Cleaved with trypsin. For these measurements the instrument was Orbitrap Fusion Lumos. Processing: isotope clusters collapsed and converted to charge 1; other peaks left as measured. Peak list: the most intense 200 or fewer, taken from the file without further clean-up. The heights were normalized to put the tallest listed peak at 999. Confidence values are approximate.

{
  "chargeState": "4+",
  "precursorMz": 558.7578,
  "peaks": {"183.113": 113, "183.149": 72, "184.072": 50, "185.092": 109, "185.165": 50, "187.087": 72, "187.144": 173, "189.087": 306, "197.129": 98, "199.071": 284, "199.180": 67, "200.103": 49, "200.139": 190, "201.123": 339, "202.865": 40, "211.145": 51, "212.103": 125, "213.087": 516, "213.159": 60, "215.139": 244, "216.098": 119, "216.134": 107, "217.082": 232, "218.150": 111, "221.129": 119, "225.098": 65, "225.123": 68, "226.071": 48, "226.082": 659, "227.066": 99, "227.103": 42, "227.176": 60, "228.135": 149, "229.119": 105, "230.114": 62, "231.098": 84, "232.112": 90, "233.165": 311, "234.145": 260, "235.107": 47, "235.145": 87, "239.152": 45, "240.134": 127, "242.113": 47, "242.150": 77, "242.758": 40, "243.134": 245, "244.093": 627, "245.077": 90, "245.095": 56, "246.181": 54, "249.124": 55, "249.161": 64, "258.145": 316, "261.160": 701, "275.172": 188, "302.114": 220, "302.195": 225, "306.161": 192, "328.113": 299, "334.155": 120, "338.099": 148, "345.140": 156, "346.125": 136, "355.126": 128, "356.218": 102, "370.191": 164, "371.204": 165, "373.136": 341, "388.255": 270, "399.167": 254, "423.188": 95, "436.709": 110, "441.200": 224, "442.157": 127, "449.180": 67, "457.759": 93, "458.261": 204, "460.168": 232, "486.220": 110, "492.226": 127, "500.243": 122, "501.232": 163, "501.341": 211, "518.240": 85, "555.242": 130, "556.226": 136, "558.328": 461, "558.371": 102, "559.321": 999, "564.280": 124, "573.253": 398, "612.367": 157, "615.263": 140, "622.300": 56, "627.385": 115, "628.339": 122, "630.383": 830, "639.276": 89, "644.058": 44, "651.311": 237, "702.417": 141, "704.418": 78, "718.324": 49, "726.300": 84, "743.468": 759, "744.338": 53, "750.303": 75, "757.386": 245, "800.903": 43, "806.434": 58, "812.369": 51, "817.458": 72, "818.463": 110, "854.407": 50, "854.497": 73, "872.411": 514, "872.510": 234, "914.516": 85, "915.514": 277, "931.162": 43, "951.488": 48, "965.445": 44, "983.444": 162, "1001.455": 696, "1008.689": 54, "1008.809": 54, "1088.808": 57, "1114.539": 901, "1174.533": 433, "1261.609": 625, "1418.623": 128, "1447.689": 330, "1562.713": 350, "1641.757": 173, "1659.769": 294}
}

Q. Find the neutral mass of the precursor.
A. 2231.002 Da; that is (m/z − 1.00728) times 4.

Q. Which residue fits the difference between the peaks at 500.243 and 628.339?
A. A gap of 128.096 fits lysine (K), residue mass 128.095.

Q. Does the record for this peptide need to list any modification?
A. No.

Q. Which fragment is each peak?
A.
a2 189.087
b2-H2O 199.071
y2-H2O 216.134
b2 217.082
y2 234.145
y4-NH3++ 242.113
y5-NH3++ 306.161
b3-H2O 328.113
int(TEN) 345.140
b3 346.125
y6-H2O++ 370.191
y3 371.204
int(PDW) 399.167
y7++ 436.709
b4-H2O 442.157
int(DWF) 449.180
b4 460.168
y8-H2O++ 492.226
y4 500.243
y8++ 501.232
b5-H2O 555.242
b5-NH3 556.226
b5 573.253
y10-H2O++ 622.300
y5 628.339
y6 757.386
y7-H2O 854.407
y7 872.411
y8-H2O 983.444
y8 1001.455
y9 1114.539
y10 1261.609
y11 1447.689
y12 1562.713
y13-H2O 1641.757
y13 1659.769

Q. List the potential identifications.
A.
1) DTENLPDWFLEDEKEHSK	very strong

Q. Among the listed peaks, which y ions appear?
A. y2, y3, y4, y5, y6, y7, y8, y9, y10, y11, y12 and y13.

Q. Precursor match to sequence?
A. Calc. m/z 558.7577, error +0.1 ppm.

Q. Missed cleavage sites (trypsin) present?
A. 1, located after K14.